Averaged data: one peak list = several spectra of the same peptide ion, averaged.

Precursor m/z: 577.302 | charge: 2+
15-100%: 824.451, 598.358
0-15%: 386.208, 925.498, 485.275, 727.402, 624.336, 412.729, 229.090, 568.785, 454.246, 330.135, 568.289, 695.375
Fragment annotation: y3 +PNR 386.208, y4 +V 485.275, y5 +I 598.358, y6 +E 727.402, y7 +P 824.451, y7^2+ 412.729, y8 +T 925.498, b2 +NN 229.090, b3 +T 330.135, y8-H2O^2+ 454.246, precursor-H2O^2+ 568.289, precursor-NH3^2+ 568.785
Sequences that fit:
1. NNTPEIVPNR (high, 99%)
Formula: C48H80N16O17
Calculated monoisotopic mass: 1152.5887 Da
Backbone bonds with an ion: 6 of 9

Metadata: The sample is from Zea mays. Fragmentation used: CID.